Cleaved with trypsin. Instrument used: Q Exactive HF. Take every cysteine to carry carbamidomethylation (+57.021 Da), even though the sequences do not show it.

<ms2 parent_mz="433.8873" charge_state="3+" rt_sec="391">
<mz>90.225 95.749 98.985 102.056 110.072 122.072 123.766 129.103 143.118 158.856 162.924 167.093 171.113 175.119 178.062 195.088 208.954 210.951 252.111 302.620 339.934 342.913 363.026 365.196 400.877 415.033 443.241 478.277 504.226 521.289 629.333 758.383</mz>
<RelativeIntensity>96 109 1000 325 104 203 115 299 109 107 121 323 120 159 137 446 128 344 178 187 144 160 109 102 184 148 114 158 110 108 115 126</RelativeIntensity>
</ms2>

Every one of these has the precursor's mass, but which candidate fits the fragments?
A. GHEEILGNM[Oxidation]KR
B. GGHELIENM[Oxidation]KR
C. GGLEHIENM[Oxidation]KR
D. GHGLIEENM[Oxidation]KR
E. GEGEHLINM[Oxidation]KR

(D)
Matching b and y ions: 2 for A, 2 for B, 1 for C, 5 for D and 1 for E.

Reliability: very high, 99%
Annotated peaks:
175.119: y1 +R
195.088: b2 +GH
252.111: b3 +G
365.196: b4 +L
478.277: b5 +I
758.383: y6-CH4SO
167.093: a2
102.056: immonium E
110.072: immonium H